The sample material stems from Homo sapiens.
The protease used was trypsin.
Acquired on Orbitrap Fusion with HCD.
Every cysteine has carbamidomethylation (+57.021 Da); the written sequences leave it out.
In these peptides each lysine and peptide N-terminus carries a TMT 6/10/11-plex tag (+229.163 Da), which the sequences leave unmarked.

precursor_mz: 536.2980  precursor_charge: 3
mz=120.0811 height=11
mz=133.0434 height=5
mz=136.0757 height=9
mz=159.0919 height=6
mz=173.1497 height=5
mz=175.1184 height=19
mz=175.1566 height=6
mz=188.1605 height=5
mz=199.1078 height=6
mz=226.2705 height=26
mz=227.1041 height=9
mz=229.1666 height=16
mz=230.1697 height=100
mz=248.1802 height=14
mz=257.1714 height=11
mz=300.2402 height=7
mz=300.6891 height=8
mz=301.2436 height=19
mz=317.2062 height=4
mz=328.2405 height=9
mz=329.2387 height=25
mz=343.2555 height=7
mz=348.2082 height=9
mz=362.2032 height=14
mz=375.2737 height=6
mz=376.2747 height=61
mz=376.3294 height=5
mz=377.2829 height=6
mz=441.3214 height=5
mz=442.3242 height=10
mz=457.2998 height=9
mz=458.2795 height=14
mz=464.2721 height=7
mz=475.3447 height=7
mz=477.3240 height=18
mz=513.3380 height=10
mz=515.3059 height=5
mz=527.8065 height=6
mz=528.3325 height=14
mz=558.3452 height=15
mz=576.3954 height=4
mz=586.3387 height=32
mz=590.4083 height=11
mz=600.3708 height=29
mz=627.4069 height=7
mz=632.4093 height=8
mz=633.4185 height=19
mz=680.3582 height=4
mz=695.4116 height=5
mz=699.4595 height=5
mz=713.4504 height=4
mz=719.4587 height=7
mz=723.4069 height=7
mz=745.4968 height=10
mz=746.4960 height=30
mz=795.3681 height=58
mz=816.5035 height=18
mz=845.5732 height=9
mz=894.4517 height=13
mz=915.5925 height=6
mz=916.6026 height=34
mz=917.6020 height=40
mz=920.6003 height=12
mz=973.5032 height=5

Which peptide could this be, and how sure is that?
SFSEDVISHK
Match confidence: very high

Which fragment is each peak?
mz,ion
230.1697,tag ion
376.2747,y1
795.3681,b5
600.3708,y3
894.4517,b6
257.1714,y2²⁺
120.0811,imm. F
513.3380,y2
300.6891,y3²⁺
464.2721,b2
713.4504,y4
317.2062,b1
680.3582,b4

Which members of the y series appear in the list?
y1, y2, y3 and y4.